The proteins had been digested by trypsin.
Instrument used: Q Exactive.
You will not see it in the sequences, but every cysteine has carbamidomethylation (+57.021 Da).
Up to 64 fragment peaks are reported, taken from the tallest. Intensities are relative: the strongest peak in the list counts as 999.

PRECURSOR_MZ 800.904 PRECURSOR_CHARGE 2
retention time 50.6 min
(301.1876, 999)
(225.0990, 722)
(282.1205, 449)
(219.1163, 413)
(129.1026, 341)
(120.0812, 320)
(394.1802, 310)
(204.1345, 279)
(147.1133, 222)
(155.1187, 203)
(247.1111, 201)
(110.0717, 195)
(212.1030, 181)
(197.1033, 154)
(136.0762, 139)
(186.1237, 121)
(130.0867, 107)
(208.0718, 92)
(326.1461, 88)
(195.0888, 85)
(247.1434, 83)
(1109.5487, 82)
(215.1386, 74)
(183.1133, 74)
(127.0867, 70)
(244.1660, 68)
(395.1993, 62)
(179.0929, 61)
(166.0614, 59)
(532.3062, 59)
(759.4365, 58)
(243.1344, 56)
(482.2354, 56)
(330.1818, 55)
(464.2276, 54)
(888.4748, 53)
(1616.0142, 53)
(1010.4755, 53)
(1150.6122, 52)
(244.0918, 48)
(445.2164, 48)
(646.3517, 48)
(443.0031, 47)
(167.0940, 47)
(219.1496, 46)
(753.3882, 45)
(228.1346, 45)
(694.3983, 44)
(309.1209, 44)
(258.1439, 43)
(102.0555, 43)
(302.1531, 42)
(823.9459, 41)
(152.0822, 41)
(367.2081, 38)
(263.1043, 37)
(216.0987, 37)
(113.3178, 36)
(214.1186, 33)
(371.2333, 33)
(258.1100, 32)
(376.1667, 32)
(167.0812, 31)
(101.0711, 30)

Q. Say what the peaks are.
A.
m/z 147.1133: y1
m/z 204.1345: y2
m/z 301.1876: y3
m/z 225.0990: b2
m/z 282.1205: b3
m/z 482.2354: b5
m/z 129.1026: y1-H2O
m/z 130.0867: y1-NH3
m/z 186.1237: y2-H2O
m/z 464.2276: b5-H2O
m/z 197.1033: a2
m/z 167.0940: int HG-CO
m/z 195.0888: int HG
m/z 258.1439: int GLS
m/z 263.1043: int FD
m/z 110.0717: H immonium
m/z 120.0812: F immonium

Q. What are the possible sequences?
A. SHGLSIVAAFDSDPGK
Match confidence: confident, 99%

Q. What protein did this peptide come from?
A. Redox-sensing transcriptional repressor Rex (rex, A0AAE6ISE7, Treponema phagedenis), residues 107 to 122.

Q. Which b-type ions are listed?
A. b2, b3 and b5.

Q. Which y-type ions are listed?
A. y1, y2 and y3.